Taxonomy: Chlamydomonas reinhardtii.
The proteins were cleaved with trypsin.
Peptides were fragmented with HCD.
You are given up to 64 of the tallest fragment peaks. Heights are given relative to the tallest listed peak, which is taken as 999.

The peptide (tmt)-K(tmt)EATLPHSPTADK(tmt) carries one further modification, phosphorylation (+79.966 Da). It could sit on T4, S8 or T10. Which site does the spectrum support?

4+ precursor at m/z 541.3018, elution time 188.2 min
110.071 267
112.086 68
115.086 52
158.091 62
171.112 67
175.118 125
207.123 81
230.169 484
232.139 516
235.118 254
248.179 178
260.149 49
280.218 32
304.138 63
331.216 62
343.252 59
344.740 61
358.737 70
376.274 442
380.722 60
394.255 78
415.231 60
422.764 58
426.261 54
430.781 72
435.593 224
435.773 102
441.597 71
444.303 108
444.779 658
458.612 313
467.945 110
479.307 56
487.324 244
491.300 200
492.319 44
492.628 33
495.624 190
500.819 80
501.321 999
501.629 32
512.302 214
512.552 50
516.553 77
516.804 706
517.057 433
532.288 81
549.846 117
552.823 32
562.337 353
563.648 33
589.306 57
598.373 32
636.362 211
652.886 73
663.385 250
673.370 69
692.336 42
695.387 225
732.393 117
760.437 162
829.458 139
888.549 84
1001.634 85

Modification at S8 explains y5^2 at 380.722, y4 at 663.385 and y5 at 760.437; modification at T10 does not. A fit to b4^2 at 444.779, b5^2 at 501.321 and b6^2 at 549.846 is obtained with S8 and not with T4. The modification is placed on S8, which gives (tmt)-K(tmt)EATLPHS(ph)PTADK(tmt).

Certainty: very strong
Peak assignments: 110.07 imm(H) | 207.12 internal PH-28 | 230.17 whole tag | 235.12 internal PH | 358.74 b2^2 | 376.27 y1 | 380.72 y5^2 | 394.26 b3^2 | 415.23 y6-98^2 | 435.77 b4-18^2 | 444.78 b4^2 | 491.30 y2 | 492.32 b5-18^2 | 501.32 b5^2 | 516.80 p-98^4 | 517.06 p-98^4 M+1 | 532.29 y8-98^2 | 549.85 b6^2 | 562.34 y3 | 652.89 b8-98^2 | 663.39 y4 | 760.44 y5 | 829.46 y6-98 | 888.55 b4 | 1001.63 b5